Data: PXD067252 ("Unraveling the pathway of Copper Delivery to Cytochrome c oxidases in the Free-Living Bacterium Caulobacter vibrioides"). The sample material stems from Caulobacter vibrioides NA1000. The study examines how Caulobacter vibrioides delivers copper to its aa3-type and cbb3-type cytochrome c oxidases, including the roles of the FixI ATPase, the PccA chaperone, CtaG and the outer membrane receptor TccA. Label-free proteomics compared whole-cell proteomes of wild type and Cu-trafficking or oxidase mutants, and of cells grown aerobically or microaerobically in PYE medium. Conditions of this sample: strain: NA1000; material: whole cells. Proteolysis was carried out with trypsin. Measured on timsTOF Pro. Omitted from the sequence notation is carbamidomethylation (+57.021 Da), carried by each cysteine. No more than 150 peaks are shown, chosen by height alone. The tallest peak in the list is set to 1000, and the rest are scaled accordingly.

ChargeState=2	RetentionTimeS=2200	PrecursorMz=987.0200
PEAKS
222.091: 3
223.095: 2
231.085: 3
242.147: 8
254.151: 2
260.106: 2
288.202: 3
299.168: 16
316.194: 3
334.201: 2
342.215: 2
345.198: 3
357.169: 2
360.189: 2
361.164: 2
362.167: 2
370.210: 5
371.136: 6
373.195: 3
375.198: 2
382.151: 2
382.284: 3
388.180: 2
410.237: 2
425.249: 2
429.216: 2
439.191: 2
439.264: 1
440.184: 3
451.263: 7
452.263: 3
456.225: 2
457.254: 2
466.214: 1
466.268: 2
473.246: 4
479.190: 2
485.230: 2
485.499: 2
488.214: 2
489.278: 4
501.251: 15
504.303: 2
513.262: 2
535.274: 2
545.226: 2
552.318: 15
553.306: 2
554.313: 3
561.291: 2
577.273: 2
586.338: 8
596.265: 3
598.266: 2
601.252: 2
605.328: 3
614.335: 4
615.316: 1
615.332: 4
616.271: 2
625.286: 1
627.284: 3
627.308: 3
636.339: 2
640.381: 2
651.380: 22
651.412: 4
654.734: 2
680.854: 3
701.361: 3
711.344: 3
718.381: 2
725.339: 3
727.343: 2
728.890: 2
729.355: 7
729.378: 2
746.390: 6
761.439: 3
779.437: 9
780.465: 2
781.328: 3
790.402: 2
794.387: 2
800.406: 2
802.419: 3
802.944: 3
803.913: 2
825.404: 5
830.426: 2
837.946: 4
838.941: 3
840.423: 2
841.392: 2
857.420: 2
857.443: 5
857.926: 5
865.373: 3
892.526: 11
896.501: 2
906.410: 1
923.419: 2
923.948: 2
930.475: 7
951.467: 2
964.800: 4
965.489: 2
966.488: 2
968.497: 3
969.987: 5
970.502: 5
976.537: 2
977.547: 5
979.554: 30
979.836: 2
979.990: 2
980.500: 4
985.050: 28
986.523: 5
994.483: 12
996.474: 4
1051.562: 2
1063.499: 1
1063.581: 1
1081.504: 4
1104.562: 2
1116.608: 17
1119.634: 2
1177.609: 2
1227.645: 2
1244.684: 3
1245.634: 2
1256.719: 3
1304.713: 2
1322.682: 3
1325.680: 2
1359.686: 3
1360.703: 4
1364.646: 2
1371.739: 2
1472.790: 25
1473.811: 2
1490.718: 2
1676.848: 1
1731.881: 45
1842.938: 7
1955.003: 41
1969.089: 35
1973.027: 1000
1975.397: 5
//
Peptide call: IQGAMLDQHSLQVTYLR
ID confidence: 99%
Alternatives: none close
Monoisotopic mass: 1972.0200 Da
Cleavages seen: 15 of 16
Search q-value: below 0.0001
Protein: Polyferredoxin protein fixG (fixG, A0A0H3C861)
Organism: Caulobacter vibrioides
Annotation:
  1973.03 p
  1731.88 y15
  979.55 y8
  1472.79 y12
  651.38 y5
  1116.61 y9
  299.17 b3
  552.32 y4
  501.25 b5
  994.48 b9
  892.53 y7
  779.44 y6
  586.34 a6
  242.15 b2
  930.48 y16^2
  1842.94 y16-NH3
  729.36 b7
  451.26 y3
  370.21 b4
  857.93 y15-NH3^2
  857.44 y15-H2O^2
  614.34 b6
  1081.50 b10
  837.95 y14^2
  711.34 b7-H2O
  1359.69 y11
  761.44 y6-H2O
  452.26 y3 isotope
  1244.68 y10
  288.20 y2
  802.42 y13^2
  701.36 a7
  857.42 b8
  1227.65 y10-NH3
  342.22 a4
  966.49 a9
  1063.50 b10-H2O